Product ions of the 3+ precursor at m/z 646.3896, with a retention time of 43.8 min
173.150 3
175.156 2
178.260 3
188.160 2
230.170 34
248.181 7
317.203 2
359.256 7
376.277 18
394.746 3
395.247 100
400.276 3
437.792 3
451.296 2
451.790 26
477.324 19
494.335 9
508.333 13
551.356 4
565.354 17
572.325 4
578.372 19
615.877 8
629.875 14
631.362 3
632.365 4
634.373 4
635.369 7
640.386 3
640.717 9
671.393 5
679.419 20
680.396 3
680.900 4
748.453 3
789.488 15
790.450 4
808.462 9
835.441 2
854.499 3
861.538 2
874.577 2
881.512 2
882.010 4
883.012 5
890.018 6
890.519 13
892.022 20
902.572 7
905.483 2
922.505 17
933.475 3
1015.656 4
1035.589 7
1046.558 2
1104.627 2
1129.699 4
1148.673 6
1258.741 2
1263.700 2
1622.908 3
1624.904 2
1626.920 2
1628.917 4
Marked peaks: 376.277 [y_1 +K[+229.1629]]; 477.324 [y_2 +T]; 578.372 [y_3 +T]; 679.419 [y_4 +T]; 808.462 [y_5 +E]; 922.505 [y_6 +N]; 1035.589 [y_7 +I]; 1148.673 [y_8 +I]; 1263.700 [y_9 +D]; 317.203 [b_1 +[+229.1629]-S]; 789.488 [b_3 +K[+229.1629]D]; 395.247 [b_3 2+]; 902.572 [b_4 +I]; 451.790 [b_4 2+]; 1015.656 [b_5 +I]; 508.333 [b_5 2+]; 1129.699 [b_6 +N]; 565.354 [b_6 2+]; 1258.741 [b_7 +E]; 629.875 [b_7 2+]; 680.396 [b_8 2+ +T]; 790.450 [y_5-H2O]; 905.483 [y_6-NH3]; 671.393 [b_8-H2O 2+]; 874.577 [a_4]; 640.386 [precursor-H2O 3+]; 640.717 [precursor-NH3 3+]; 230.170 [intact tag]; 680.900 [b_8 2+ M+1]
Call: [+229.1629]-SK[+229.1629]DIINETTTK[+229.1629] [almost certain, 99%]
Mods: a TMT 6/10/11-plex tag on the N-terminus, a TMT 6/10/11-plex tag on K2 and a TMT 6/10/11-plex tag on K11; Error: +1.0 ppm; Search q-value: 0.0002; Observed mass: 1936.147 Da

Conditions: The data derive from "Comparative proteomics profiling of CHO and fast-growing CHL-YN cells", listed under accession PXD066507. Species sampled: Cricetulus griseus. Sample conditions: tmt channels: CHO-K1-IgG cells, CHL-YN-IgG cells, lung tissue (triplicates); fraction: 12. Digested with trypsin. The instrument was Orbitrap Fusion Lumos, and the fragmentation method was HCD.